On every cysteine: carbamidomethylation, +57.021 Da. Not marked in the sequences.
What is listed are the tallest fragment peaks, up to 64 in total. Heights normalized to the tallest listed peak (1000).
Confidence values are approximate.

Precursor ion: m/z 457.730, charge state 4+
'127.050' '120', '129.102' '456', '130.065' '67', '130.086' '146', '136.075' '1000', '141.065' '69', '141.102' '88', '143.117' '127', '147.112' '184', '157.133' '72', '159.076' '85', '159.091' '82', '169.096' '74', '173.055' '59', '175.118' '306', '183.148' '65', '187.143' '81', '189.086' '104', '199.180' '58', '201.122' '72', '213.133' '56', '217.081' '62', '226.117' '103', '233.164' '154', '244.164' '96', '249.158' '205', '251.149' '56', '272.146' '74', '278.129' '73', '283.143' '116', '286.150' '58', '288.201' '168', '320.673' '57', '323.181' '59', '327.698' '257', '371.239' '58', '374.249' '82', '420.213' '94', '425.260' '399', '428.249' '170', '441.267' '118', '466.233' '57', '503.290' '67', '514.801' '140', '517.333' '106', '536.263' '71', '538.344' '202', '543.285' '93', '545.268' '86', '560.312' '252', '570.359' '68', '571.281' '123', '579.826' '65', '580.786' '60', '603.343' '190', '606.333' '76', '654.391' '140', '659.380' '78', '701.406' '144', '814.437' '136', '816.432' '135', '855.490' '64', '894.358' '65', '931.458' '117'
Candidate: GDERLPAGTDDYIHIR
Certainty: very strong, 99%
Close rivals: none
Mods: none | Monoisotopic mass: 1826.8911 Da | Explained intensity: 38% | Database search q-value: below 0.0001 | From protein: Eukaryotic translation initiation factor 1 (EIF1, A0A671XJM8) | Residues: 19-34 | Order not shown by the fragments: G1-D2, E3-L5, G8-T9
Assigned peaks:
y1: 175.118
y2: 288.201
y3: 425.260
y3++: 213.133
y4: 538.344
y5: 701.406
y6: 816.432
y7: 931.458
y7++: 466.233
y9++: 545.268
y10++: 580.786
b2: 173.055
b5: 571.281
y9-H2O++: 536.263
a5: 543.285
internal PAG: 226.117
imm Y: 136.075

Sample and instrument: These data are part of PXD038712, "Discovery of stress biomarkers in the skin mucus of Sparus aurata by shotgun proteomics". The sample is from Sparus aurata. Sample conditions: material: skin mucus; treatment: hypoxia. Digest: trypsin. Which instrument? Q Exactive.